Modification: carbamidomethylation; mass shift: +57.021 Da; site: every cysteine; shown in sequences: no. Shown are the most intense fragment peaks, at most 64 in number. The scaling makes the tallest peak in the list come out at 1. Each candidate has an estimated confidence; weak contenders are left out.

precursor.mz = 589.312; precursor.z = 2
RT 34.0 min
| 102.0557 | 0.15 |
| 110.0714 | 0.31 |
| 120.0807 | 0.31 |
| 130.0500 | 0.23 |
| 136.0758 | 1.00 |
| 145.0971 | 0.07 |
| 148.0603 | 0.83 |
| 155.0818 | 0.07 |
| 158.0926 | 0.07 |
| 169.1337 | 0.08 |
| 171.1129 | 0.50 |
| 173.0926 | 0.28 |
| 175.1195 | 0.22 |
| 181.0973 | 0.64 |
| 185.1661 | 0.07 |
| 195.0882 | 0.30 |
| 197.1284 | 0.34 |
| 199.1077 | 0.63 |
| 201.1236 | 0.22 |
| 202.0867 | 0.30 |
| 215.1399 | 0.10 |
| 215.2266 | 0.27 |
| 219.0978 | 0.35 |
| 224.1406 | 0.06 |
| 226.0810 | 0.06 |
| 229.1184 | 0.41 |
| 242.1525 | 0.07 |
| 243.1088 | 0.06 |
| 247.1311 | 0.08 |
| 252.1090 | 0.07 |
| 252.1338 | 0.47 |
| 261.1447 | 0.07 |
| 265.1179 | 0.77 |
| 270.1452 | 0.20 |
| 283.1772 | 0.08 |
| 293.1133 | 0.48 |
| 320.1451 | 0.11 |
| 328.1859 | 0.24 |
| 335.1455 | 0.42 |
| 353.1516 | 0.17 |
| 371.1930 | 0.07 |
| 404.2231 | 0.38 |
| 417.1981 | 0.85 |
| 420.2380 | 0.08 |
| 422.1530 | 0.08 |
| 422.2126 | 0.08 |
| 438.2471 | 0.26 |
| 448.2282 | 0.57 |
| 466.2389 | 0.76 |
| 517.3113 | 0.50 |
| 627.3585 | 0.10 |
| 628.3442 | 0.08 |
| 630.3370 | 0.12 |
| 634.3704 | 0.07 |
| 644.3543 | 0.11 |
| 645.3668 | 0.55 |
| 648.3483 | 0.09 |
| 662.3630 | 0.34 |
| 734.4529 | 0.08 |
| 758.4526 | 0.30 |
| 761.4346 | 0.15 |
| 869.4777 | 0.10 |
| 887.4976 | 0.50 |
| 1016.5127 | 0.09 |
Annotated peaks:
- y1 +E, 148.0603
- y2 +A, 219.0978
- y3 +T, 320.1451
- y4 +P, 417.1981
- b2 +HG, 195.0882
- b3 +G, 252.1090
- b5 +TI, 466.2389
- b7 +PV, 662.3630
- b8 +V, 761.4346
- y1-H2O, 130.0500
- b4-H2O, 335.1455
- b5-H2O, 448.2282
- b7-H2O, 644.3543
- a5, 438.2471
- a7, 634.3704
- internal-PTA-H2O, 252.1338
- internal-PTA, 270.1452
- E immonium, 102.0557
- H immonium, 110.0714
Peptide: HGGTIPVVPTAE [99%]
Elemental formula: C52H84N14O17
Calculated mass: 1176.6139 Da
Intensity explained: 38%
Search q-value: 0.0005
From protein: Glutamate dehydrogenase 1, mitochondrial (Glud1, P26443)
Organism: Mus musculus
Measured neutral mass: 1176.609 Da
Specificity: one end was not made by the enzyme
Residues whose order the peaks leave open: H1-G2, T4-I5, P6-V7

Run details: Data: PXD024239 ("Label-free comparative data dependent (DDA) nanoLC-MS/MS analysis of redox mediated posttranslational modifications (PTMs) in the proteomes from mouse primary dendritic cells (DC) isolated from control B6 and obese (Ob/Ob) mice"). The biological source of the sample is Mus musculus. The protease here was trypsin. What were the spectra measured on? Q Exactive HF.